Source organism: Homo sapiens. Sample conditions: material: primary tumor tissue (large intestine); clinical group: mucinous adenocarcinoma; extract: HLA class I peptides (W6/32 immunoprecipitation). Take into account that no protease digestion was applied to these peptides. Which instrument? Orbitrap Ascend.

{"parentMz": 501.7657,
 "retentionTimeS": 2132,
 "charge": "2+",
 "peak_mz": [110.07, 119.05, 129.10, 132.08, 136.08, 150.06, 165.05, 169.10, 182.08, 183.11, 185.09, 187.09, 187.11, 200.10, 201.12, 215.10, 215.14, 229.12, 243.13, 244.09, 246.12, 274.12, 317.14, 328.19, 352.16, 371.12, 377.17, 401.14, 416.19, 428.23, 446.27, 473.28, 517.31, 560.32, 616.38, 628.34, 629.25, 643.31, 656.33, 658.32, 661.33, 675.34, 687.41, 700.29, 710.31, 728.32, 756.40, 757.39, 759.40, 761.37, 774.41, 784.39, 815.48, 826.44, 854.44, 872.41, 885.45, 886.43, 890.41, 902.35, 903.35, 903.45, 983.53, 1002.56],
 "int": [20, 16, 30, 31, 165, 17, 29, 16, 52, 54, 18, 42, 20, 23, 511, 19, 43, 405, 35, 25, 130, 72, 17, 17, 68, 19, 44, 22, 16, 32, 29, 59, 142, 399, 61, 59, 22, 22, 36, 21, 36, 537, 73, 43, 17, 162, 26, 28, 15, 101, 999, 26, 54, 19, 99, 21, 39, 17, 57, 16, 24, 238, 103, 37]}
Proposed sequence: VEVDSGRQI - 99%
PTMs: none
Error: +2.7 ppm
Bonds covered: 5 of 8
Source protein: Lamin-B1 (LMNB1, P20700)
Protein's organism: Homo sapiens
Stretches of unproven order: G6-I9
Annotated peaks:
VD-CO internal	187.11
a2	201.12
VD internal	215.10
b2	229.12
y2-NH3	243.13
b3	328.19
DSGR internal	416.19
y4	473.28
y5	560.32
y6-NH3	658.32
y6	675.34
y7-H2O	756.40
y7-NH3	757.39
y7	774.41
y8-H2O	885.45
y8-NH3	886.43
y8	903.45